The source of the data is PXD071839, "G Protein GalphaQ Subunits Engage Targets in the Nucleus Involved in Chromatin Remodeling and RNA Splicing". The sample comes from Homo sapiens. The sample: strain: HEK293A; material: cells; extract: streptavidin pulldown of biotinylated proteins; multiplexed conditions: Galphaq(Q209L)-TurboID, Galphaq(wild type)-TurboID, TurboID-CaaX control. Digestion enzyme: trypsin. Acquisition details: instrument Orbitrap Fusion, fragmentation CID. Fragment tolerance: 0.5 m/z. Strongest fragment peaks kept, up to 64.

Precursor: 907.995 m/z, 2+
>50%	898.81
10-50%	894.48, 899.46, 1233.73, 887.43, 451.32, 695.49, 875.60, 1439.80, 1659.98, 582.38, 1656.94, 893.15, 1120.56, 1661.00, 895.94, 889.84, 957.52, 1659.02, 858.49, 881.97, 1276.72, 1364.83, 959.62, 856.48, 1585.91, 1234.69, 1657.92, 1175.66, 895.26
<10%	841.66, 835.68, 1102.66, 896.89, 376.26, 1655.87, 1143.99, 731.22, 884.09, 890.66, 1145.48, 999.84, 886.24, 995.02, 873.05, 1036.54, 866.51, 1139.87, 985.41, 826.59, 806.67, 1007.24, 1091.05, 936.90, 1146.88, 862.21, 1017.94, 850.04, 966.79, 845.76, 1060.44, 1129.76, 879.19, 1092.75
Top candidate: (+304.21)-AYTSETYLMK(+304.21) - 99%
Calculated monoisotopic mass: 1813.9781 Da
Share of listed intensity explained: 40%
Observed mass: 1813.975 Da
Order not shown by the fragments: S4-E5
Assigned peaks: 376.26 b1 | 451.32 y1 | 582.38 y2 | 695.49 y3 | 856.48 b5 | 858.49 y4 | 898.81 parent-H2O^2 | 957.52 b6 | 959.62 y5 | 1102.66 b7-H2O | 1120.56 b7 | 1175.66 y7 | 1233.73 b8 | 1234.69 b8 isotope | 1276.72 y8 | 1364.83 b9 | 1439.80 y9